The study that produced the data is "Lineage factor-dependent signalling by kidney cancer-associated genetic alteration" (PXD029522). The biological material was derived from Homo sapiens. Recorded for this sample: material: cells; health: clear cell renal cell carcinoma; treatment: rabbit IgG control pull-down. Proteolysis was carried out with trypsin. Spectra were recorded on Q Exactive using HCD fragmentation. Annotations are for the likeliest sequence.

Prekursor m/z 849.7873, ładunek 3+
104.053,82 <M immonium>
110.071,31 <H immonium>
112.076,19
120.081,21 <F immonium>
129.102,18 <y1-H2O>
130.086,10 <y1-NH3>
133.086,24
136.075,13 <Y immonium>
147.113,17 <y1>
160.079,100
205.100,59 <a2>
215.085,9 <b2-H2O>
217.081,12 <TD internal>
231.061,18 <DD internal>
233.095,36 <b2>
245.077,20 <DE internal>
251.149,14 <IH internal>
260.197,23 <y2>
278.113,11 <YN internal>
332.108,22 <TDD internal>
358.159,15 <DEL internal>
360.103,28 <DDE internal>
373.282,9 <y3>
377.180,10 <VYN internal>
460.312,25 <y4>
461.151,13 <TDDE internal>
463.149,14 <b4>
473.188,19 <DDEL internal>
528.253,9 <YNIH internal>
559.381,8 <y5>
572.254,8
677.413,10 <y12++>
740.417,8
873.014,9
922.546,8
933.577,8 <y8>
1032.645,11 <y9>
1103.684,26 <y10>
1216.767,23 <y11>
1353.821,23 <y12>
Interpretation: MTDDELVYNIHLAVNFLVSLLK (near certain)
Elemental formula: C117H187N27O34S
Theoretical neutral mass: 2546.3454 Da
Matched intensity: 79%
Bond coverage: 12 of 21
Precursor neutral mass: 2546.340 Da
Order not fixed by the main ion series: M1-T2, E5-I10, N15-L17